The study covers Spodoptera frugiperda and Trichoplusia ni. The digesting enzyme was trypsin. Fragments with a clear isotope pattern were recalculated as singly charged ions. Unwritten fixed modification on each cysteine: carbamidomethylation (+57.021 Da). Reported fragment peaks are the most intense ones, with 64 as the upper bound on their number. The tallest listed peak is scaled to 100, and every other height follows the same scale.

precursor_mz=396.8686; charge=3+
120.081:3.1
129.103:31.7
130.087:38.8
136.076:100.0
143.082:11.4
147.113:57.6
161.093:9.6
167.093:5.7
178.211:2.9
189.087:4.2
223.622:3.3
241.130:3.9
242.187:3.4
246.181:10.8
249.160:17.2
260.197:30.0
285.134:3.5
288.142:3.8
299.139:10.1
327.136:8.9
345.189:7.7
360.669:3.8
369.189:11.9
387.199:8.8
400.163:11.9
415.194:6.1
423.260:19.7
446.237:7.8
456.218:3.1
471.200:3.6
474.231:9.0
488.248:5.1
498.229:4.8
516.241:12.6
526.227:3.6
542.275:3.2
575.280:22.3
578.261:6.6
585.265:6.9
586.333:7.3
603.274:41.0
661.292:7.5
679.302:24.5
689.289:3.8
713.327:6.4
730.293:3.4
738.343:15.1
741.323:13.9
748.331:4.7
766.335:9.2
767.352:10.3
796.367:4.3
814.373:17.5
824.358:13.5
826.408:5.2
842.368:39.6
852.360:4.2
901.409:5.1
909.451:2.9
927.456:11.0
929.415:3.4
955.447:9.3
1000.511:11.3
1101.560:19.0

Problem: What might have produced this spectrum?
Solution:
1. STREEYYIK (very high, 99%)

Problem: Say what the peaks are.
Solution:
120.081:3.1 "none"
129.103:31.7 "y(1)-H2O"
130.087:38.8 "y(1)-NH3"
136.076:100.0 "Imm-Y"
143.082:11.4 "none"
147.113:57.6 "y(1)"
161.093:9.6 "a(2)"
167.093:5.7 "none"
178.211:2.9 "none"
189.087:4.2 "b(2)"
223.622:3.3 "none"
241.130:3.9 "none"
242.187:3.4 "y(2)-H2O"
246.181:10.8 "none"
249.160:17.2 "none"
260.197:30.0 "y(2)"
285.134:3.5 "none"
288.142:3.8 "none"
299.139:10.1 "int(YY-CO)"
327.136:8.9 "int(YY)"
345.189:7.7 "b(3)"
360.669:3.8 "none"
369.189:11.9 "int(TRE-H2O)"
387.199:8.8 "int(TRE)"
400.163:11.9 "none"
415.194:6.1 "int(REE)"
423.260:19.7 "y(3)"
446.237:7.8 "a(4)"
456.218:3.1 "b(4)-H2O"
471.200:3.6 "none"
474.231:9.0 "b(4)"
488.248:5.1 "none"
498.229:4.8 "none"
516.241:12.6 "int(TREE)"
526.227:3.6 "none"
542.275:3.2 "y(8)-H2O++"
575.280:22.3 "a(5)"
578.261:6.6 "int(REEY)"
585.265:6.9 "b(5)-H2O"
586.333:7.3 "none"
603.274:41.0 "b(5)"
661.292:7.5 "none"
679.302:24.5 "none"
689.289:3.8 "none"
713.327:6.4 "none"
730.293:3.4 "none"
738.343:15.1 "a(6)"
741.323:13.9 "none"
748.331:4.7 "b(6)-H2O"
766.335:9.2 "b(6)"
767.352:10.3 "none"
796.367:4.3 "none"
814.373:17.5 "none"
824.358:13.5 "none"
826.408:5.2 "y(6)-H2O"
842.368:39.6 "none"
852.360:4.2 "none"
901.409:5.1 "none"
909.451:2.9 "none"
927.456:11.0 "none"
929.415:3.4 "none"
955.447:9.3 "none"
1000.511:11.3 "y(7)"
1101.560:19.0 "y(8)"

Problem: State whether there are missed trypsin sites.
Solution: 1; cleavage was missed after R3.

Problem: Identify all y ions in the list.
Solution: y1, y2, y3, y7 and y8.

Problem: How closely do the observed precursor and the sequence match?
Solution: Since the calculated m/z is 396.8680, the error works out to +1.4 ppm.